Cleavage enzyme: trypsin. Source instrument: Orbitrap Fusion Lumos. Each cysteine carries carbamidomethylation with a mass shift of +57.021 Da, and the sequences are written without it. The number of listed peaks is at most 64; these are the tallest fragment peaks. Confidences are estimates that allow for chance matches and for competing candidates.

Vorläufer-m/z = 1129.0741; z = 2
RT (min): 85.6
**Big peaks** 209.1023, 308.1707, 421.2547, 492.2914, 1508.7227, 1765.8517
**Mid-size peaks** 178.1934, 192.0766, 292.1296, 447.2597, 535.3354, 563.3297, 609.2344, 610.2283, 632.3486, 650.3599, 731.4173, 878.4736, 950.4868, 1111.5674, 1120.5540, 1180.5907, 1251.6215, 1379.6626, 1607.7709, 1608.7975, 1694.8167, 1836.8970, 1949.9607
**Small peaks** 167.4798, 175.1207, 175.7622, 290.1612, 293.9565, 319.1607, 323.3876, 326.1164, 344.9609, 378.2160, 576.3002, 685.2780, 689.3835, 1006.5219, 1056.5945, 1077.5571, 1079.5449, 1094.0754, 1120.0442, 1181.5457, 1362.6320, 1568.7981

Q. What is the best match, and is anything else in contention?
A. AHVLAASVEQATENFLEKGDK
P(correct): 0.99

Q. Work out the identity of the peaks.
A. 209.1023 = b2 | 290.1612 = b3-H2O | 308.1707 = b3 | 319.1607 = y3 | 421.2547 = b4 | 447.2597 = y4 | 492.2914 = b5 | 535.3354 = a6 | 563.3297 = b6 | 576.3002 = y5 | 632.3486 = b7-H2O | 650.3599 = b7 | 689.3835 = y6 | 731.4173 = b8-H2O | 878.4736 = b9 | 950.4868 = y8 | 1006.5219 = b10 | 1077.5571 = b11 | 1079.5449 = y9 | 1120.5540 = precursor-NH3(2+) | 1180.5907 = y10 | 1251.6215 = y11 | 1362.6320 = y12-NH3 | 1379.6626 = y12 | 1508.7227 = y13 | 1568.7981 = b15 | 1607.7709 = y14 | 1694.8167 = y15 | 1765.8517 = y16 | 1836.8970 = y17 | 1949.9607 = y18